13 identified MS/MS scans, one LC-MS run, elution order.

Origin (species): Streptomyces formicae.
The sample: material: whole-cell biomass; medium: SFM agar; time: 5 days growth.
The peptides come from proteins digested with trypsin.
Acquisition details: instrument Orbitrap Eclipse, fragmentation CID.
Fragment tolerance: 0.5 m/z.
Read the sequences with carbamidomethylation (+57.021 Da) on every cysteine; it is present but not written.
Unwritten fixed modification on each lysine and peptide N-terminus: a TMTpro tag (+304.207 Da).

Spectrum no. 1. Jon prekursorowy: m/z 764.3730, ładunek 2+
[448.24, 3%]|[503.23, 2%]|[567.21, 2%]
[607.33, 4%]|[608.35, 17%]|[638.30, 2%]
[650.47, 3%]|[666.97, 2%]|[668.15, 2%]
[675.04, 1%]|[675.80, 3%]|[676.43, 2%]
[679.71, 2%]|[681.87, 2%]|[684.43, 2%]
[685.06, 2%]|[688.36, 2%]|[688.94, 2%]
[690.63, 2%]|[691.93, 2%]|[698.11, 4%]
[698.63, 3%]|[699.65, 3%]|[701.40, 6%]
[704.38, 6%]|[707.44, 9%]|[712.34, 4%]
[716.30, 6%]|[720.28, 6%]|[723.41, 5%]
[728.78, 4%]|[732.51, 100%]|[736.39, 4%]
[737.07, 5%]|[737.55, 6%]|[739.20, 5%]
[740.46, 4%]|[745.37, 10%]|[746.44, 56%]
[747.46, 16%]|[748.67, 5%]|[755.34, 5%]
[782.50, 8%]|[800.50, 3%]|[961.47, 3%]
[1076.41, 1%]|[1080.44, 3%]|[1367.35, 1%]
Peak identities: 448.24 [y4] | 961.47 [y9] | 1080.44 [b7] | 755.34 [precursor-H2O^2]
Interpretation: M(+15.99)DAAQQDTTAR
ID confidence: highly likely
Mods: oxidation on M1; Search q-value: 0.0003; Residues the ladder does not order: M1-D2, A3-D7, T8-R11

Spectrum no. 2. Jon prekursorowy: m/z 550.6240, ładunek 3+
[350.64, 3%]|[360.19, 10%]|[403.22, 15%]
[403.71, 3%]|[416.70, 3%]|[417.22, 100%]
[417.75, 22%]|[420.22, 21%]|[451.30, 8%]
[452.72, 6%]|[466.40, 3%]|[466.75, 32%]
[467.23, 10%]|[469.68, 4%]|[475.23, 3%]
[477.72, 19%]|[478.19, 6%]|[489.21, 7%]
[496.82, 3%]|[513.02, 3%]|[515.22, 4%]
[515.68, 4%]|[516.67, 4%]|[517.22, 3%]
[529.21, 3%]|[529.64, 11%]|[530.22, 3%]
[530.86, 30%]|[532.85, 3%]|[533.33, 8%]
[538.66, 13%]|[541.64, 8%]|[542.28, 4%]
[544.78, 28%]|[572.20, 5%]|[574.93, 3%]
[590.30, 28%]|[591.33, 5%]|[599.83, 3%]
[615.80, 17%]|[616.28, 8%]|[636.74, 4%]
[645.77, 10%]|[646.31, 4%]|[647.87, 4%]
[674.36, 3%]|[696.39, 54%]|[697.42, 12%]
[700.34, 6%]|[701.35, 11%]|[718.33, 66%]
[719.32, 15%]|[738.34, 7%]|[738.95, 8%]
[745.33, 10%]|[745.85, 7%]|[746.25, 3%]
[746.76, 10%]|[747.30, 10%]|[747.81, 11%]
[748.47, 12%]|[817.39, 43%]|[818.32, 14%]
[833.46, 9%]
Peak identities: 360.19 [y3 +GQR] | 489.21 [y4 +E] | 590.30 [y5 +T] | 718.33 [y6 +Q] | 817.39 [y7 +V] | 477.72 [y8^2 +H] | 615.80 [y10^2 +LY] | 420.22 [b1 +D] | 533.33 [b2 +L] | 696.39 [b3 +Y] | 833.46 [b4 +H] | 417.22 [b4^2] | 466.75 [b5^2 +V] | 530.86 [b6^2 +Q] | 645.77 [b8^2 +TE] | 674.36 [b9^2 +G] | 738.34 [b10^2 +Q] | 701.35 [y6-NH3] | 544.78 [precursor-H2O^3] | 591.33 [y5+i] | 697.42 [b3+i] | 719.32 [y6+i] | 818.32 [y7+i]
Interpretation: DLYHVQTEGQR
ID confidence: almost certain
Mods: only the fixed ones; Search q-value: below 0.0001; Protein's organism: Streptomyces formicae; Residues the ladder does not order: none

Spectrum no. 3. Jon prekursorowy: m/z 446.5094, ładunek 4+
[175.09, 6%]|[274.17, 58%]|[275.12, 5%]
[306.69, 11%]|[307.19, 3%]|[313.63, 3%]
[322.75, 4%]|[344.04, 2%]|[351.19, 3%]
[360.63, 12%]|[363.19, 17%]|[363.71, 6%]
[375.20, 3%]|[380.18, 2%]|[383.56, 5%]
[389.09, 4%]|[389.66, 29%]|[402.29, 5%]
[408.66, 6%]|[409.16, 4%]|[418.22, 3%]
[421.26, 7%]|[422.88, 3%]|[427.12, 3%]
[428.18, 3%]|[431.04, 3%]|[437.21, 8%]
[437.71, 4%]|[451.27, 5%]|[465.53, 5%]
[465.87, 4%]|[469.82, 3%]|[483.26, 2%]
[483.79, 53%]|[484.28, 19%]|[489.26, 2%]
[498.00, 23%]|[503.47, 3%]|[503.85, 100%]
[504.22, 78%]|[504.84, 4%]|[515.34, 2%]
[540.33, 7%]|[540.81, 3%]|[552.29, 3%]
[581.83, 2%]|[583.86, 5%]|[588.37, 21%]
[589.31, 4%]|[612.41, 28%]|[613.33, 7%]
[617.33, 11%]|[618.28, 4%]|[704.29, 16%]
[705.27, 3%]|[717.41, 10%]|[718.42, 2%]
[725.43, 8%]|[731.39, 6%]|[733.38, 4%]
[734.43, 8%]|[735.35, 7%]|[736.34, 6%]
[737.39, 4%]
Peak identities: 175.09 [y1 +R] | 274.17 [y2 +V] | 504.22 [y4 +DD] | 617.33 [y5 +L] | 704.29 [y6 +S] | 612.41 [y11^2] | 483.79 [b6^2] | 540.33 [b7^2 +I] | 360.63 [b7^3] | 583.86 [b8^2 +S] | 389.66 [b8^3] | 503.85 [b11^3 +LDD] | 618.28 [y5+i] | 705.27 [y6+i]
Interpretation: RVPTAHISLDDVR
ID confidence: almost certain
Mods: only the fixed ones; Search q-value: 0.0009; Residues the ladder does not order: R1-V2, P3-H6

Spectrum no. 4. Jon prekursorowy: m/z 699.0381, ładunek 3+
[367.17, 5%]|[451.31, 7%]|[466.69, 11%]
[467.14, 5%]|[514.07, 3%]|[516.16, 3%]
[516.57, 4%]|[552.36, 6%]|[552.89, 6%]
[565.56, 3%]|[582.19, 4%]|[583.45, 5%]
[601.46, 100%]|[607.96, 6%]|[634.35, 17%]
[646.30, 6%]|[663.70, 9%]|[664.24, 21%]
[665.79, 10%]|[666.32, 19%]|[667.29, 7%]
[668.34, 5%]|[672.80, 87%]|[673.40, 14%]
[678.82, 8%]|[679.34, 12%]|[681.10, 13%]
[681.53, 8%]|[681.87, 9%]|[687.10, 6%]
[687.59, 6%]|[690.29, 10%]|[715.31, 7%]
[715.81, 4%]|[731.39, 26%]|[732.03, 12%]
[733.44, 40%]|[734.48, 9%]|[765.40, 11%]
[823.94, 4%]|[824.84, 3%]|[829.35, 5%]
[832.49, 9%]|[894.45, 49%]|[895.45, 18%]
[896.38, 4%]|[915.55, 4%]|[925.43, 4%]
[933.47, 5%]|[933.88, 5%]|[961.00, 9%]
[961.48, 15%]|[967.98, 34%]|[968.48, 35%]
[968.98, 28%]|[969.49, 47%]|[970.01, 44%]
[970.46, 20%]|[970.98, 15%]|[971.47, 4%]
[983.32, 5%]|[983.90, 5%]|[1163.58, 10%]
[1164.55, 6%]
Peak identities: 666.32 [y5] | 765.40 [y6 +V] | 894.45 [y7 +E] | 1163.58 [y10 +PGD] | 582.19 [y10^2] | 731.39 [y13^2 +AAR] | 634.35 [b3 +SLE] | 466.69 [b6^2 +AAR] | 601.46 [b9^2 +PGD] | 665.79 [b10^2 +E] | 715.31 [b11^2 +V] | 832.49 [b13^2 +PH] | 925.43 [b14^2 +W] | 961.48 [b15^2 +A] | 915.55 [b6-NH3] | 667.29 [y5+i] | 895.45 [y7+i] | 1164.55 [y10+i]
Interpretation: SLEAARPGDEVPHWAR
ID confidence: almost certain
Mods: only the fixed ones; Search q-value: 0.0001; Protein's organism: Streptomyces formicae; Residues the ladder does not order: S1-E3, A4-R6, P7-D9, P12-H13

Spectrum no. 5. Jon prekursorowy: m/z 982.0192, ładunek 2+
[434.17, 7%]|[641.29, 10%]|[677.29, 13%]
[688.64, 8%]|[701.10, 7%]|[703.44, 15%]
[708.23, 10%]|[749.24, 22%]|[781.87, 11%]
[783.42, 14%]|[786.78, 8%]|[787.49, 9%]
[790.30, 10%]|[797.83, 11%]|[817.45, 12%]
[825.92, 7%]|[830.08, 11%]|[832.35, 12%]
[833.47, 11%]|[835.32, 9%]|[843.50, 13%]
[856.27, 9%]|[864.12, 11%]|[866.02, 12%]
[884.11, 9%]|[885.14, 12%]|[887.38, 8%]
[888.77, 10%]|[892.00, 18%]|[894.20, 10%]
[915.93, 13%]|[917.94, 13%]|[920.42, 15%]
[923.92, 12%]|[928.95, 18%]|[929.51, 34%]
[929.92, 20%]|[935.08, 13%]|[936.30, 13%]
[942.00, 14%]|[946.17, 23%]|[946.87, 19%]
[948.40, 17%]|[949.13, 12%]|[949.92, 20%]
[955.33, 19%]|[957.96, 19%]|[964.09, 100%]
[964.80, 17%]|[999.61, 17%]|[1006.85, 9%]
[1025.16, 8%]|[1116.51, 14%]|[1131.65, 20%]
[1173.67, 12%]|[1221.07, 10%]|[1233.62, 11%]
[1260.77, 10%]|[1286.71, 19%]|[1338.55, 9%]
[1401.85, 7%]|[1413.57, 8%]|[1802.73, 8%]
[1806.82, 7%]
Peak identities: 703.44 [y7] | 832.35 [y8 +E] | 1173.67 [y11 +ELV] | 1286.71 [y12 +I] | 1401.85 [y13 +D] | 434.17 [b1 +E] | 677.29 [b3 +QD] | 790.30 [b4 +I] | 1131.65 [b7 +ELV] | 1260.77 [b8 +E]
Interpretation: EQDIELVEGAGTEIR
ID confidence: highly likely
Mods: only the fixed ones; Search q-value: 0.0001; Protein's organism: Streptomyces formicae; Residues the ladder does not order: E5-V7, G9-R15

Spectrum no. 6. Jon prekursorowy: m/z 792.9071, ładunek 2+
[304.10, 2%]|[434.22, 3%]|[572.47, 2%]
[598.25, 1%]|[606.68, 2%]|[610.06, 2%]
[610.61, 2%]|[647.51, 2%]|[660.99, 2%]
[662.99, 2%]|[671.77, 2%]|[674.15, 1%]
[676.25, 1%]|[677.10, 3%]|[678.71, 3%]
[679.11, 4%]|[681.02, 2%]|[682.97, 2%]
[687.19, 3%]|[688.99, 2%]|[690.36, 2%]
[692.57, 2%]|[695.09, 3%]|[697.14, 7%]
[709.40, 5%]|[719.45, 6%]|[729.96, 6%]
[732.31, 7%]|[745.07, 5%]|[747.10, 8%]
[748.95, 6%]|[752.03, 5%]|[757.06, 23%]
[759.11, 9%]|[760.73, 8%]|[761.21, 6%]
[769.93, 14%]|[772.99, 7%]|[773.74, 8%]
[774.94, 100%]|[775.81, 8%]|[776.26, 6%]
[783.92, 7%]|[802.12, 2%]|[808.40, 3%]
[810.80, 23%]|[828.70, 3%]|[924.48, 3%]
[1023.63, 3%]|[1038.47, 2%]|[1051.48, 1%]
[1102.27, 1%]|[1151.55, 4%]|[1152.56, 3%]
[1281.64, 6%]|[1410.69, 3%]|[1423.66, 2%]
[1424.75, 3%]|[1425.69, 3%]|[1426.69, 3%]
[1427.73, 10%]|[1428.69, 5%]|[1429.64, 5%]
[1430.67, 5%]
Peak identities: 304.10 [y2 +ER] | 808.40 [y6] | 1151.55 [y9 +LTE] | 434.22 [b1 +E] | 924.48 [b5] | 1023.63 [b6 +V] | 1281.64 [b8 +EE] | 1410.69 [b9 +E] | 783.92 [precursor-H2O^2]
Interpretation: ELTEFVEEER
ID confidence: highly likely
Mods: only the fixed ones; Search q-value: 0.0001; Protein's organism: Streptomyces formicae; Residues the ladder does not order: L2-E4

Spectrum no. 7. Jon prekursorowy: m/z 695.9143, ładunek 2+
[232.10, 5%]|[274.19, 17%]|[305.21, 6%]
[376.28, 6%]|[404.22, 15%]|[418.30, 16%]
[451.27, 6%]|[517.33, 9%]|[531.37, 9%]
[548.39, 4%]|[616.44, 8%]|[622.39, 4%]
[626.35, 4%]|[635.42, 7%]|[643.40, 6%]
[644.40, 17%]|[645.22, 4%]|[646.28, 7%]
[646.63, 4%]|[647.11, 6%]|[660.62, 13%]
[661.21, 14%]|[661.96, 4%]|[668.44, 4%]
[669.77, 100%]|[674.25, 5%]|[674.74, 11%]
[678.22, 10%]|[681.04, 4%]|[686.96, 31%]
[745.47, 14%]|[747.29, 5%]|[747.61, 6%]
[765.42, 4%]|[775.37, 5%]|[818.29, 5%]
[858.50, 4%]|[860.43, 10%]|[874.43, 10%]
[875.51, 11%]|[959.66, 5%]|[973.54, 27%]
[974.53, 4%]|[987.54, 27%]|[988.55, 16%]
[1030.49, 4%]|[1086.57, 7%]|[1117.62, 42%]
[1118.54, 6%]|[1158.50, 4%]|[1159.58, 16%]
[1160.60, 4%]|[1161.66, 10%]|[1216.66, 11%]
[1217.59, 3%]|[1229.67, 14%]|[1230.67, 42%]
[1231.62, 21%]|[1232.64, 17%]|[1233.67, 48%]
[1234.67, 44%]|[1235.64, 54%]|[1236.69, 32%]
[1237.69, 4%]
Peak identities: 232.10 [y2 +GR] | 646.28 [y6] | 775.37 [y7 +E] | 874.43 [y8 +V] | 987.54 [y9 +I] | 404.22 [b1 +V] | 517.33 [b2 +I] | 616.44 [b3 +V] | 745.47 [b4 +E] | 858.50 [b5 +L] | 959.66 [b6 +T] | 1030.49 [b7 +A] | 1159.58 [b8 +E] | 1216.66 [b9 +G] | 376.28 [a1] | 686.96 [precursor-H2O^2] | 988.55 [y9+i] | 1160.60 [b8+i] | 1217.59 [b9+i]
Interpretation: VIVELTAEGR
ID confidence: highly likely
Mods: only the fixed ones; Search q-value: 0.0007; Protein's organism: Streptomyces formicae; Residues the ladder does not order: none

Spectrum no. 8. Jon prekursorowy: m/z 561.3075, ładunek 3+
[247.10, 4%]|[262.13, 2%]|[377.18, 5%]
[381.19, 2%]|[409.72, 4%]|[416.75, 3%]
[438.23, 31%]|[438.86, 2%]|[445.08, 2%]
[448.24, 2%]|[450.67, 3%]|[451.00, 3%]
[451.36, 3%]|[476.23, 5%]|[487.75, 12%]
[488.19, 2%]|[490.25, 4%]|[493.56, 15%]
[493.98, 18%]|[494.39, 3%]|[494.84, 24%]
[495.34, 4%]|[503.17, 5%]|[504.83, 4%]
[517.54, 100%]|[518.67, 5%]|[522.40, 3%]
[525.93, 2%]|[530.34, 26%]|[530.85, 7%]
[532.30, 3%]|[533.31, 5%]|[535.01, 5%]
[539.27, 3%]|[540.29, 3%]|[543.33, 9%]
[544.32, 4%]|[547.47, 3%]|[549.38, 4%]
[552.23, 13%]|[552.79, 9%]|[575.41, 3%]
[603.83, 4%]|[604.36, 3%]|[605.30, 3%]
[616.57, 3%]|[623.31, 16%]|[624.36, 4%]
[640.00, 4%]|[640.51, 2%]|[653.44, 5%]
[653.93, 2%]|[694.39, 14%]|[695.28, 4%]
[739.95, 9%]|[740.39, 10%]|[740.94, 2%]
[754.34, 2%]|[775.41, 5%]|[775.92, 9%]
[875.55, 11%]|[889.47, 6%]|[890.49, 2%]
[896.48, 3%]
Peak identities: 262.13 [y2 +SR] | 377.18 [y3 +D] | 476.23 [y4 +V] | 623.31 [y5 +F] | 694.39 [y6 +A] | 525.93 [y10^2] | 889.47 [b6] | 494.84 [b7^2 +V] | 530.34 [b8^2 +A] | 603.83 [b9^2 +F] | 517.54 [b2 or y10-NH3^2] | 624.36 [y5+i] | 695.28 [y6+i] | 890.49 [b6+i]
Interpretation: LVDEAGVAFVDSR
ID confidence: almost certain
Mods: only the fixed ones; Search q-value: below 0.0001; Protein's organism: Streptomyces formicae; Residues the ladder does not order: L1-D3, E4-G6, S12-R13

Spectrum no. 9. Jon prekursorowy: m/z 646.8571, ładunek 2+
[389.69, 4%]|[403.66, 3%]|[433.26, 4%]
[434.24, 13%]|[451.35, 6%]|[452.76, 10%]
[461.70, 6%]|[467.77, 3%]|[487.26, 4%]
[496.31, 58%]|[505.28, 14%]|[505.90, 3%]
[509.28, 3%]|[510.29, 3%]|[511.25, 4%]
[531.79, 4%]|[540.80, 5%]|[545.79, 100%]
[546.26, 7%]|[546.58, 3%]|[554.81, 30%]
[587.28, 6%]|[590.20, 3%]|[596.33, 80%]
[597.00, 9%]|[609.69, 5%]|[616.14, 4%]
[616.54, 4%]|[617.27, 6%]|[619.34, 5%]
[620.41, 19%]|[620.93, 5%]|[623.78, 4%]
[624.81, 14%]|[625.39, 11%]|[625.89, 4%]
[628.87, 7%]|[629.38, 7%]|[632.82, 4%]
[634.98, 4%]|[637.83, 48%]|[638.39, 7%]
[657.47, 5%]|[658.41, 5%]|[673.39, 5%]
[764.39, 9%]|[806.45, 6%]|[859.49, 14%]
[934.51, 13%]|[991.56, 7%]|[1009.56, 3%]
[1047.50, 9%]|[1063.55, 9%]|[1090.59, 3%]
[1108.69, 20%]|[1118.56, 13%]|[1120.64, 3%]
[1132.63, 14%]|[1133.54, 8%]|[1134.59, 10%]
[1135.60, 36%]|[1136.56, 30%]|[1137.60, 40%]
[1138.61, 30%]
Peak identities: 487.26 [y4] | 673.39 [y5 +W] | 859.49 [y6 +W] | 434.24 [b1 +E] | 620.41 [b2 +W] | 806.45 [b3 +W] | 934.51 [b4 +Q] | 1047.50 [b5 +L] | 1118.56 [b6 +A] | 1090.59 [a6] | 637.83 [precursor-H2O^2]
Interpretation: EWWQLAR
ID confidence: highly likely
Mods: only the fixed ones; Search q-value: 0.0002; Protein's organism: Streptomyces formicae; Residues the ladder does not order: none

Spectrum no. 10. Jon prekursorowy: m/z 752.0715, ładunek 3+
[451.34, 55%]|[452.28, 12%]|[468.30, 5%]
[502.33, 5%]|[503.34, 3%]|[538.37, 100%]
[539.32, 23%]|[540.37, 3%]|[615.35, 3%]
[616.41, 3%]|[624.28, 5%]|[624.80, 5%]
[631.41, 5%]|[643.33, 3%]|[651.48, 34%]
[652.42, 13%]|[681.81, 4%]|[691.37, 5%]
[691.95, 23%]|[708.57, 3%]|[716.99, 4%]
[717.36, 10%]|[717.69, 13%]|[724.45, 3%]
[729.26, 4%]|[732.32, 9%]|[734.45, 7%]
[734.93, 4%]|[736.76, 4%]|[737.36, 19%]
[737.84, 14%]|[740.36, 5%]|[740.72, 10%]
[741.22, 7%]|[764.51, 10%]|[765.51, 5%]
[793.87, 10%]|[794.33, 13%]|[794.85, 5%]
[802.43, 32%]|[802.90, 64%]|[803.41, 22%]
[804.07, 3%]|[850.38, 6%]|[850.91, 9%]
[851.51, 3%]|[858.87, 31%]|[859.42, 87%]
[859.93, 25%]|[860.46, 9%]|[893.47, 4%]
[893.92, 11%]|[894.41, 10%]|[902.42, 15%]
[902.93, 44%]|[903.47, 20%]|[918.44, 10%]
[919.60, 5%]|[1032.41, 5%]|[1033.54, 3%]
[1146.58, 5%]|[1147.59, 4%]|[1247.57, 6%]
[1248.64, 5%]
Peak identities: 451.34 [y1 +K] | 538.37 [y2 +S] | 651.48 [y3 +L] | 764.51 [y4 +L] | 894.41 [y12^2] | 468.30 [b1 +Y] | 631.41 [b2 +Y] | 732.32 [b3 +T] | 918.44 [b4 +W] | 1032.41 [b5 +N] | 1146.58 [b6 +N] | 1247.57 [b7 +T] | 624.28 [b7^2] | 802.43 [b10^2 +NEL] | 859.42 [b11^2 +L] | 902.93 [b12^2 +S] | 452.28 [y1+i] | 539.32 [y2+i] | 652.42 [y3+i] | 765.51 [y4+i] | 919.60 [b4+i] | 1033.54 [b5+i] | 1147.59 [b6+i] | 1248.64 [b7+i]
Interpretation: YYTWNNTNELLSK
ID confidence: almost certain
Mods: only the fixed ones; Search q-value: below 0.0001; Protein's organism: Streptomyces formicae; Residues the ladder does not order: N8-E9

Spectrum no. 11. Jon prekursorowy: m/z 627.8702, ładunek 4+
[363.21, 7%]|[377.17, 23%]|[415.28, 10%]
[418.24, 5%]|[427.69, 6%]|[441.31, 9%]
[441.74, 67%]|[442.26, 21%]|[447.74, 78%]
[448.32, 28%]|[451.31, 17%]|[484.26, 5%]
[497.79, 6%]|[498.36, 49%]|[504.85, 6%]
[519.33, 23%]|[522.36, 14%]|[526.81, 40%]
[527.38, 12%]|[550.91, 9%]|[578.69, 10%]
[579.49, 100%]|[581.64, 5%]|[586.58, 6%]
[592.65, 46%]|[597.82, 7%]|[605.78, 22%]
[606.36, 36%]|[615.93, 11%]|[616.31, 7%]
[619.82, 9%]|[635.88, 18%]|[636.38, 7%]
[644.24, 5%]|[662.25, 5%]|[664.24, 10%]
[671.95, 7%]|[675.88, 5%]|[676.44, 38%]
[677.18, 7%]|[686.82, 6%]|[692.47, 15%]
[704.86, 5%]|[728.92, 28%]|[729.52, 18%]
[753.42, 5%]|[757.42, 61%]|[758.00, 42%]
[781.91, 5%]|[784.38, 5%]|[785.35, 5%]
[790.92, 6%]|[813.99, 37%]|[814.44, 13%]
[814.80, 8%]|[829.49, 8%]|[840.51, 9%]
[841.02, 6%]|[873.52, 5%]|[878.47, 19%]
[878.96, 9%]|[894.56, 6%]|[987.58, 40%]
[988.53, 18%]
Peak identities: 451.31 [y1 +K] | 692.47 [y3 +LQ] | 829.49 [y4 +H] | 415.28 [y4^2] | 550.91 [y7^2 +TAV] | 635.88 [y9^2 +LG] | 728.92 [y10^2 +W] | 757.42 [y11^2 +G] | 813.99 [y12^2 +L] | 878.47 [y13^2 +E] | 664.24 [y15^3 +PH] | 519.33 [b2 +TI] | 616.31 [b3 +P] | 753.42 [b4 +H] | 377.17 [b4^2] | 441.74 [b5^2 +E] | 498.36 [b6^2 +L] | 526.81 [b7^2 +G] | 619.82 [b8^2 +W] | 676.44 [b9^2 +L] | 704.86 [b10^2 +G] | 790.92 [b12^2 +TA] | 840.51 [b13^2 +V] | 606.36 [b14^3 +H] | 579.49 [y2 or y8^2]
Interpretation: TIPHELGWLGTAVHLQK
ID confidence: almost certain
Mods: only the fixed ones; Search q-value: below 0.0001; Protein's organism: Streptomyces formicae; Residues the ladder does not order: T1-I2, T11-A12, L15-Q16

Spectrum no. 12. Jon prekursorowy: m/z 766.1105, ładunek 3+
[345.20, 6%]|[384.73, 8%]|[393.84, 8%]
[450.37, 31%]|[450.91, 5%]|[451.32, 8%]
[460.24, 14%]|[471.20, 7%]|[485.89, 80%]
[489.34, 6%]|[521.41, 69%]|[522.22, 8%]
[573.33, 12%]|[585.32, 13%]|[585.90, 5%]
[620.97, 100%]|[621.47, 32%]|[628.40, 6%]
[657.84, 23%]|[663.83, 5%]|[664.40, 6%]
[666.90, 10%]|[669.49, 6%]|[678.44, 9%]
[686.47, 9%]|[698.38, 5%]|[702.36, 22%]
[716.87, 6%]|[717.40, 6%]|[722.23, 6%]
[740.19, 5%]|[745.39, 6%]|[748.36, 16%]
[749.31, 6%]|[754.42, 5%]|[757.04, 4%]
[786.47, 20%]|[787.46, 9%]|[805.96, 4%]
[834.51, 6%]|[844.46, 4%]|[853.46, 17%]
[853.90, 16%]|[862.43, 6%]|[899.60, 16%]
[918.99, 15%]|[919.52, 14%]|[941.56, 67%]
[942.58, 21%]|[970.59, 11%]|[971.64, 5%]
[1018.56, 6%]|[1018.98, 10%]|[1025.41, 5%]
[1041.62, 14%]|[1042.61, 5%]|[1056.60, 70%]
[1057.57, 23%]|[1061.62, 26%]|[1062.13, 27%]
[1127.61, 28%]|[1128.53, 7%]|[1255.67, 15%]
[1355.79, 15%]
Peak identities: 345.20 [y3 +GLR] | 460.24 [y4 +D] | 573.33 [y5 +L] | 686.47 [y6 +L] | 787.46 [y7 +T] | 844.46 [y8 +G] | 941.56 [y9 +P] | 1056.60 [y10 +D] | 1127.61 [y11 +A] | 1255.67 [y12 +Q] | 628.40 [y12^2] | 663.83 [y13^2 +A] | 489.34 [b2 +LA] | 786.47 [b5 +PTV] | 393.84 [b5^2] | 899.60 [b6 +L] | 450.37 [b6^2] | 970.59 [b7 +A] | 485.89 [b7^2] | 1041.62 [b8 +A] | 521.41 [b8^2] | 620.97 [b10^2 +QA] | 1355.79 [b11 +D] | 678.44 [b11^2] | 862.43 [b15^2] | 918.99 [b16^2 +L] | 1061.62 [b19^2 +DGL] | 853.46 [b15-H2O^2] | 942.58 [y9+i] | 971.64 [b7+i] | 1042.61 [b8+i] | 1057.57 [y10+i] | 1128.53 [y11+i]
Interpretation: LAPTVLAAQADPGTLLDGLR
ID confidence: almost certain
Mods: only the fixed ones; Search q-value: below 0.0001; Protein's organism: Streptomyces formicae; Residues the ladder does not order: L1-A2, P3-V5, G18-L19

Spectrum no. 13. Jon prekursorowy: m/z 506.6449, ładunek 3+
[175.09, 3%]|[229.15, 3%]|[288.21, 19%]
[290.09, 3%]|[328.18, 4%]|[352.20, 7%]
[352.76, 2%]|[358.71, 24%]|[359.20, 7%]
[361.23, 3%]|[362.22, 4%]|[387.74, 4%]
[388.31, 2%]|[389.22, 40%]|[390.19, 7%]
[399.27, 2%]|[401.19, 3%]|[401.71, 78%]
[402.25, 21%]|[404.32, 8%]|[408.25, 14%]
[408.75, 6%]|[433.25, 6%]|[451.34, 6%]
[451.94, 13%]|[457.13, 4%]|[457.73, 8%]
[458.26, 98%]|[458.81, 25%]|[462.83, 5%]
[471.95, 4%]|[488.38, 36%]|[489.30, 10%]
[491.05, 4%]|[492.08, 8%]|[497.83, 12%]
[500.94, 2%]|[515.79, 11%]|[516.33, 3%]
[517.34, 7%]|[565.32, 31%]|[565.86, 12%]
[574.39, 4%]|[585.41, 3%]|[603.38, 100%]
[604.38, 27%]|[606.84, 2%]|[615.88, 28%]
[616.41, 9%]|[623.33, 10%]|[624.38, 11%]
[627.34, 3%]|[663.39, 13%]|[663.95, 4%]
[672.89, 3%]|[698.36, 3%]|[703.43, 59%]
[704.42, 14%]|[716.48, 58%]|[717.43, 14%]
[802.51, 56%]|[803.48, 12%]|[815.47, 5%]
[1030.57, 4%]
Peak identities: 175.09 [y1 +R] | 288.21 [y2 +L] | 389.22 [y3 +T] | 488.38 [y4 +V] | 603.38 [y5 +D] | 716.48 [y6 +L] | 358.71 [y6^2] | 815.47 [y7 +V] | 408.25 [y7^2] | 404.32 [b1 +V] | 517.34 [b2 +L] | 574.39 [b3 +G] | 703.43 [b4 +E] | 802.51 [b5 +V] | 401.71 [b5^2] | 458.26 [b6^2 +L] | 1030.57 [b7 +D] | 515.79 [b7^2] | 565.32 [b8^2 +V] | 615.88 [b9^2 +T] | 399.27 [y7-H2O^2] | 606.84 [b9-H2O^2] | 663.39 [b10-H2O^2] | 390.19 [y3+i] | 489.30 [y4+i] | 604.38 [y5+i] | 704.42 [b4+i] | 717.43 [y6+i] | 803.48 [b5+i]
Interpretation: VLGEVLDVTLR
ID confidence: almost certain
Mods: only the fixed ones; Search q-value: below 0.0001; Protein's organism: Streptomyces formicae; Residues the ladder does not order: none